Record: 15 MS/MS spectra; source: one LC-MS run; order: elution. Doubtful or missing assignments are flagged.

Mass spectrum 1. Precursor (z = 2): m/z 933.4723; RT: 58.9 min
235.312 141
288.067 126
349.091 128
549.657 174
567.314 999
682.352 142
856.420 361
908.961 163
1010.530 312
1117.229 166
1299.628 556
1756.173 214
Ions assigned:
  567.314 y5
  682.352 y6
  1010.530 y9
  856.420 b7
  1299.628 b11
Suggested sequence: ELNREVDRATN(+0.98)GLYSK
Reliability: about even
Neutral mass: 1864.930 Da

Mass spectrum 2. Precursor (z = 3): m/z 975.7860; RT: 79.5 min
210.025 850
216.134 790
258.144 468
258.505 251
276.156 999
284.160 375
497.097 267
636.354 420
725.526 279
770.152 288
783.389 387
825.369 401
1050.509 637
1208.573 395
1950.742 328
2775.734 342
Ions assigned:
  276.156 y2
  825.369 y7
  1050.509 y9
  1208.573 y11
  783.389 b7
  258.144 y2-H2O
  284.160 b3-H2O
  636.354 b6-H2O
  216.134 internal SK
Suggested sequence: STISKHELFDEENADGTPKGETFDEK picked at isotope +1
Reliability: about even
Neutral mass: 2924.336 Da (M+1 peak)

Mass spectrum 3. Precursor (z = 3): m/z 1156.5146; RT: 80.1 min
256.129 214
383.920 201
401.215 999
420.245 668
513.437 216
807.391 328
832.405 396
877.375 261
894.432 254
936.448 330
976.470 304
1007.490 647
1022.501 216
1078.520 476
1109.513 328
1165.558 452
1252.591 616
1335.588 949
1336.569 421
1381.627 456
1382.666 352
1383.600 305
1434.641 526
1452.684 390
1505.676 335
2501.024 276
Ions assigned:
  420.245 y4
  807.391 y7
  936.448 y8
  1007.490 y9
  1078.520 y10
  1165.558 y11
  1252.591 y12
  1381.627 y13
  1452.684 y14
  1022.501 b11
  1109.513 b12
  1434.641 y14-H2O
  877.375 b19-NH3++
  256.129 internal APS
Suggested sequence: GAPSAASTHLESATC(+57.02)NGGTNEAESSAAEC(+57.02)NLTTAK picked at isotope +2
Reliability: highly likely
Monoisotopic mass: 3464.5056 Da | Taxon: Leishmania tarentolae | Neutral mass: 3466.522 Da (M+2 peak)

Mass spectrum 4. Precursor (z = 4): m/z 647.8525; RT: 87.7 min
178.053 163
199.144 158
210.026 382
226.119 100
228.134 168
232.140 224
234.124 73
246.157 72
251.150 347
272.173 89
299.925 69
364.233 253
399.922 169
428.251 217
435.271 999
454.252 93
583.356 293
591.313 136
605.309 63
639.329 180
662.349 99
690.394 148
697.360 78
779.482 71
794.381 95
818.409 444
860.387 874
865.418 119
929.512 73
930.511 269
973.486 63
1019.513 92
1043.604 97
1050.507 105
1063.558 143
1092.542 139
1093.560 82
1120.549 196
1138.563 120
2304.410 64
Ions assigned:
  246.157 y2
  454.252 y4
  591.313 y5
  662.349 y6
  1019.513 y9
  583.356 b5
  779.482 b7
Suggested sequence: DRVIVPVAN(+0.98)KTYPLEEVAHAHAR picked at isotope +2
Reliability: highly likely
Monoisotopic mass: 2585.3714 Da | Taxon: Leishmania tarentolae | Neutral mass: 2587.381 Da (M+2 peak)

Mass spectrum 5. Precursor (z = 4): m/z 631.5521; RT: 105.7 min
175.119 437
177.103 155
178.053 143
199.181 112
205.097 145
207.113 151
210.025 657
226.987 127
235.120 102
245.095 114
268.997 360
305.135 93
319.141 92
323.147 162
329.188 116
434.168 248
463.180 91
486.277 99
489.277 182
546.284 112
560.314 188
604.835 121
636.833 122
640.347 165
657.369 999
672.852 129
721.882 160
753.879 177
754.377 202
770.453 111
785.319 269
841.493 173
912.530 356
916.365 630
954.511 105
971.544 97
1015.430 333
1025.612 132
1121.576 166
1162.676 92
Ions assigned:
  175.119 y1
  971.544 y8
  486.277 y8++
  636.833 y11++
  753.879 y13++
  323.147 b3
  785.319 b7
  916.365 b8
  1015.430 b9
  954.511 y8-NH3
  604.835 y11-CH4SO++
  721.882 y13-CH4SO++
  305.135 b3-H2O
  463.180 internal PSYD
  754.377 y13++ iso1
Suggested sequence: GQHPSYDMVYAGPM(+15.99)PEIFPGRR picked at isotope +2
Reliability: highly likely
Monoisotopic mass: 2520.1678 Da | Taxon: Leishmania tarentolae | Neutral mass: 2522.179 Da (M+2 peak)

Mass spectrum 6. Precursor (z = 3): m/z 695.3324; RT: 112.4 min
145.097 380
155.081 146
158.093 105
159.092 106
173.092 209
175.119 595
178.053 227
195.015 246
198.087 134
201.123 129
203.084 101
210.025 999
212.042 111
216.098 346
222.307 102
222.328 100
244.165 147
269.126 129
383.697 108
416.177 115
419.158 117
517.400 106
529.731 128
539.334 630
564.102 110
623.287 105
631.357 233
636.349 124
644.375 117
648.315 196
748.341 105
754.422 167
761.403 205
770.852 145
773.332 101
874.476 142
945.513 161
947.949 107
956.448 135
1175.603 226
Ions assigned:
  175.119 y1
  539.334 y5
  754.422 y7
  770.852 y13++
  956.448 y16++
  173.092 b2
  416.177 b4
  773.332 b13++
  158.093 y1-NH3
  636.349 y6-NH3
  947.949 y16-NH3++
  155.081 b2-H2O
  269.126 b3-H2O
  145.097 a2
Suggested sequence: ATNEKEFEVMITNPGPLR with a calcium ion in place of two protons (+37.947 Da); the site is not settled
Reliability: about even
Neutral mass: 2082.975 Da

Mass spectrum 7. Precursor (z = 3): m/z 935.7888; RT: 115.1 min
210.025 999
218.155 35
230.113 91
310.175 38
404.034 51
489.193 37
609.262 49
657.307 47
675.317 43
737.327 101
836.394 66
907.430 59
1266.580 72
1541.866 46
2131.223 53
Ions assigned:
  609.262 y5
  737.327 y6
  836.394 y7
  907.430 y8
  1266.580 y11
  230.113 b2
Suggested sequence: TQSSSYVLKNSQTLTEEAVQESSMR picked at isotope +2
Reliability: highly likely
Monoisotopic mass: 2802.3342 Da | Taxon: Leishmania tarentolae | Neutral mass: 2804.345 Da (M+2 peak)

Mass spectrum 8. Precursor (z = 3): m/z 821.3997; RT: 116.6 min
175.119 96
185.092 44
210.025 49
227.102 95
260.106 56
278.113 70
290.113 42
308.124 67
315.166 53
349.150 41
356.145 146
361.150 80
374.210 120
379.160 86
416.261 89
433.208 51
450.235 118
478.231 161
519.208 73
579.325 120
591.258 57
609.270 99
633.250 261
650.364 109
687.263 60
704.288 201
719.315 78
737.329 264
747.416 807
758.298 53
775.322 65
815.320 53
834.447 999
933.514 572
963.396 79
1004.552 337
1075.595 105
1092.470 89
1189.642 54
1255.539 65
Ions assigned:
  175.119 y1
  416.261 y3
  579.325 y4
  650.364 y5
  747.416 y6
  374.210 y6++
  834.447 y7
  933.514 y8
  1004.552 y9
  1075.595 y10
  1189.642 y11
  308.124 b3
  379.160 b4
  478.231 b5
  609.270 b6
  737.329 b7
  290.113 b3-H2O
  361.150 b4-H2O
  591.258 b6-H2O
  719.315 b7-H2O
  450.235 a5
  185.092 internal SP
  260.106 internal MQ
  278.113 internal YN
  315.166 internal GSAV
  349.150 internal YNA
Suggested sequence: YGSAVMQP(+15.99)EEYNAAVSPAYLQR picked at isotope +2
Reliability: more likely than not
Other contenders: YGSAVM(+15.99)QPEEYNAAVSPAYLQR picked at isotope +2 (less likely)
Positional isomers that this scan does not fully resolve.
Taxon: Leishmania tarentolae | Neutral mass: 2461.177 Da (M+2 peak)

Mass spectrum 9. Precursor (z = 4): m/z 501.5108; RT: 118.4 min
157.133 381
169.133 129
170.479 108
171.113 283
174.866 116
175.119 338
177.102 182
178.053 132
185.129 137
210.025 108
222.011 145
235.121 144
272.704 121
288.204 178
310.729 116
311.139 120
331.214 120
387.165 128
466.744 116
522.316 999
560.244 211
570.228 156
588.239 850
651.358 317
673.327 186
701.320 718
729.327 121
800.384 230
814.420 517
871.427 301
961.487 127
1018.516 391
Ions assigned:
  175.119 y1
  288.204 y2
  522.316 y4
  651.358 y5
  814.420 y6
  961.487 y7
  1018.516 y8
  387.165 b3
  588.239 b5
  701.320 b6
  800.384 b7
  871.427 b8
  570.228 b5-H2O
  560.244 a5
  673.327 a6
  157.133 internal AL-CO
  171.113 internal VA
  185.129 internal AL
  235.121 internal PH
  311.139 internal FY
Suggested sequence: RDDNSLVALGFYEPHLR picked at isotope +1
Reliability: almost certain
Monoisotopic mass: 2001.0068 Da | Taxon: Leishmania tarentolae | Neutral mass: 2002.014 Da (M+1 peak)

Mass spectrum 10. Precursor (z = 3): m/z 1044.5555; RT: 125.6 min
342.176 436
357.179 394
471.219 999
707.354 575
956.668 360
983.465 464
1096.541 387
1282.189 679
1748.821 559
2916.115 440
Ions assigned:
  342.176 b3
  471.219 b4
  983.465 b8
  1096.541 b9
  357.179 internal VQE
Suggested sequence: NVQEVHEFLGTDQVPILGVSANRLQPNR picked at isotope +1
Reliability: about even
Neutral mass: 3130.645 Da (M+1 peak)

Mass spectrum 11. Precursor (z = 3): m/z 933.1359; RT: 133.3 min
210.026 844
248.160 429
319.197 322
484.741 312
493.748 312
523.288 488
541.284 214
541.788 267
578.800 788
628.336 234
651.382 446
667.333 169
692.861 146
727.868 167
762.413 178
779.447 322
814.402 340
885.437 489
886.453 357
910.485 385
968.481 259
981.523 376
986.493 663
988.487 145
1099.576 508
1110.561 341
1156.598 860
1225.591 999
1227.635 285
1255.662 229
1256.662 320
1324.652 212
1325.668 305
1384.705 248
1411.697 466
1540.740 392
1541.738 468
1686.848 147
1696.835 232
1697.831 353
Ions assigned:
  248.160 y2
  319.197 y3
  523.288 y5
  651.382 y6
  779.447 y7
  910.485 y8
  981.523 y9
  1110.561 y10
  1225.591 y11
  1324.652 y12
  1411.697 y13
  1540.740 y14
  1696.835 y16
  667.333 b7
  814.402 b8
  885.437 b9
  986.493 b10
  493.748 b10++
  1099.576 b11
  1156.598 b12
  578.800 b12++
  1255.662 b13
  628.336 b13++
  1384.705 b14
  692.861 b14++
  762.413 y7-NH3
  968.481 b10-H2O
  484.741 b10-H2O++
  541.284 b11-H2O++
  727.868 b15-NH3++
  541.788 b11-H2O++ iso1
  1256.662 b13 iso1
  1541.738 y14 iso1
  1697.831 y16 iso1
Suggested sequence: RPPMGAGFATLGVESVDEAMQKGFATK picked at isotope +2
Reliability: almost certain
Monoisotopic mass: 2794.3782 Da | Taxon: Leishmania tarentolae | Neutral mass: 2796.386 Da (M+2 peak)

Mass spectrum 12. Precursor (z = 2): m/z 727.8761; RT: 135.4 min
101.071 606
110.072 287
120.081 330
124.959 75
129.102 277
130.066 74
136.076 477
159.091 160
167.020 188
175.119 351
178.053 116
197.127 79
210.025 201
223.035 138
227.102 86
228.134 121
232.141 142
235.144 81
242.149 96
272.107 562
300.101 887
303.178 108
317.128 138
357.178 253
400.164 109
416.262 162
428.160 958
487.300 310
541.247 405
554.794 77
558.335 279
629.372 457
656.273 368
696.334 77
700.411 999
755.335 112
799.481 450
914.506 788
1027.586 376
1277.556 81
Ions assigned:
  175.119 y1
  303.178 y2
  416.262 y3
  487.300 y4
  558.335 y5
  629.372 y6
  700.411 y7
  799.481 y8
  914.506 y9
  1027.586 y10
  300.101 b3
  428.160 b4
  541.247 b5
  656.273 b6
  755.335 b7
  272.107 a3
  400.164 a4
  228.134 internal VQ
  242.149 internal QL
  357.178 internal QLD
  101.071 imm Q
Suggested sequence: C(+39.99)GVQLDVAAAALQR
Reliability: more likely than not
Neutral mass: 1453.738 Da

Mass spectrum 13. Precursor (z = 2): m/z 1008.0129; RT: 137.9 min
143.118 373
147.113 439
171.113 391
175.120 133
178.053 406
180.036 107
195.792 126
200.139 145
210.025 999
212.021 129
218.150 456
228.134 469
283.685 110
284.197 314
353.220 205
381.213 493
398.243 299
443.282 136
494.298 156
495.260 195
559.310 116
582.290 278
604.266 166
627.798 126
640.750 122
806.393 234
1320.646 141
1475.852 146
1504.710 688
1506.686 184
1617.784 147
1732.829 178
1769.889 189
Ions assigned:
  147.113 y1
  218.150 y2
  381.213 y3
  495.260 y4
  582.290 y5
  1504.710 y13
  1617.784 y14
  171.113 b2
  284.197 b3
  398.243 b4
  806.393 b8
  1320.646 b12
  200.139 y2-H2O
  494.298 b5-NH3
  143.118 a2
  228.134 internal LN
Suggested sequence: GLLNLGTDC(+57.02)LQLLSNYAK with a sodium ion in place of a proton (+21.982 Da) (unlocalised)
Reliability: highly likely
Taxon: Leishmania tarentolae | Neutral mass: 2014.011 Da

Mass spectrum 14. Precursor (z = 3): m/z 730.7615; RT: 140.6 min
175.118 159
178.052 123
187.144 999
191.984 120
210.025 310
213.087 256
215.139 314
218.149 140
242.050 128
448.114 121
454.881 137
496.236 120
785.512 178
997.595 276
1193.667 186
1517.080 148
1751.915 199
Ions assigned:
  218.149 y2
  785.512 y7
  997.595 y9
  215.139 b2
  187.144 a2
  213.087 internal PD
Suggested sequence: TLVLDRYLFAPDLLLDIAK picked at isotope +1
Reliability: about even
Neutral mass: 2189.263 Da (M+1 peak)

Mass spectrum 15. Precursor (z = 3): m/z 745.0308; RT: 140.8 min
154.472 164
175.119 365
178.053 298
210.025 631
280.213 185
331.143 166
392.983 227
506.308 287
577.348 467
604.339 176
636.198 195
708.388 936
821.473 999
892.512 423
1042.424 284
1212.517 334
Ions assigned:
  175.119 y1
  506.308 y4
  577.348 y5
  708.388 y6
  821.473 y7
  892.512 y8
  331.143 b3
  1212.517 b11
Suggested sequence: VC(+57.02)AVC(+57.02)HAEDVAQALMAAFIR picked at isotope +1
Reliability: highly likely
Monoisotopic mass: 2231.0649 Da | Taxon: Leishmania tarentolae | Neutral mass: 2232.071 Da (M+1 peak)

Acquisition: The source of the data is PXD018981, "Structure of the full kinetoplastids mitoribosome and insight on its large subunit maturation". The study's record names Leishmania tarentolae and Trypanosoma cruzi cruzi. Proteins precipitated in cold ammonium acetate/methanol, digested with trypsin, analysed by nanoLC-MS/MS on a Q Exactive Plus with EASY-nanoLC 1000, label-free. The protease used was trypsin. Fragmentation was done with HCD.